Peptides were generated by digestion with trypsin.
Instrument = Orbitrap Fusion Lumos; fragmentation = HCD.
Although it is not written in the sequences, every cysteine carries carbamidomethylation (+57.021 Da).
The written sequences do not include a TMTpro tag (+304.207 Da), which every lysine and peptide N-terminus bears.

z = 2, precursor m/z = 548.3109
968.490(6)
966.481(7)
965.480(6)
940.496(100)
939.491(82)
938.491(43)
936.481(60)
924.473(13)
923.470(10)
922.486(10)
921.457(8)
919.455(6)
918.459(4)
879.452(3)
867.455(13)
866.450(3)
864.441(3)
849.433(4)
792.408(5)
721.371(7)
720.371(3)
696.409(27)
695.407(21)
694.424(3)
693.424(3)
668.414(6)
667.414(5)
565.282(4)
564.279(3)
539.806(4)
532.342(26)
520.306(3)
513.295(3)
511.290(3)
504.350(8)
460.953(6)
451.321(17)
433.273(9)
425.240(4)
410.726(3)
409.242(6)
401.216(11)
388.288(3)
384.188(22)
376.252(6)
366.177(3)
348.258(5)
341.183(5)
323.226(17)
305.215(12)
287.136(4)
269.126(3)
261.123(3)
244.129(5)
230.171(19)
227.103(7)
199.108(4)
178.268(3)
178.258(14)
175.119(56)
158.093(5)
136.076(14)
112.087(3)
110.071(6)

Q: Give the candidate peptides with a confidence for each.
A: AGVYPER
Confidence in the match: probable

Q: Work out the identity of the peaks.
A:
112.087 → imm(R-NH3)
136.076 → imm(Y)
158.093 → y1-NH3
175.119 → y1
287.136 → y2-NH3
305.215 → intact tag
348.258 → a1
376.252 → b1
384.188 → y3-NH3
401.216 → y3
433.273 → b2
504.350 → a3
532.342 → b3
564.279 → y4
667.414 → a4
695.407 → b4
720.371 → y6